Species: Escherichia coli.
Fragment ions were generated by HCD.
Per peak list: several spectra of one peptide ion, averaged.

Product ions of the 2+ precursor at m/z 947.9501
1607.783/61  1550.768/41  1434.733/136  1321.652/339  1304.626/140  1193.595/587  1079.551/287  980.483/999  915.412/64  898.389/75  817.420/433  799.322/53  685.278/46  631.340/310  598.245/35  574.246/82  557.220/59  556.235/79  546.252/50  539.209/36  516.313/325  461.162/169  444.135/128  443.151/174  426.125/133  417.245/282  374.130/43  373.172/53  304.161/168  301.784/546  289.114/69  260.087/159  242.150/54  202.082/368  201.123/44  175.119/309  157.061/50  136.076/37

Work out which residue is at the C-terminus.
R, arginine.

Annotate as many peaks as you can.
175.119 y1
304.161 y2
417.245 y3
516.313 y4
631.340 y5
817.420 y6
980.483 y7
1079.551 y8
1193.595 y9
1321.652 y10
1434.733 y11
202.082 b2
289.114 b3
461.162 b5
574.246 b6
915.412 b9
1304.626 y10-NH3
443.151 b5-H2O
444.135 b5-NH3
556.235 b6-H2O
557.220 b6-NH3
685.278 b7-NH3
799.322 b8-NH3
898.389 b9-NH3
546.252 a6
242.150 int(LQ)
260.087 int(SGD)
373.172 int(SGDL)
374.130 int(NSGD)
136.076 imm Y

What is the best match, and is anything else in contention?
- SNSGDLQNVYWDVLER (confidence 0.99)

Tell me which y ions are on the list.
y1, y2, y3, y4, y5, y6, y7, y8, y9, y10 and y11.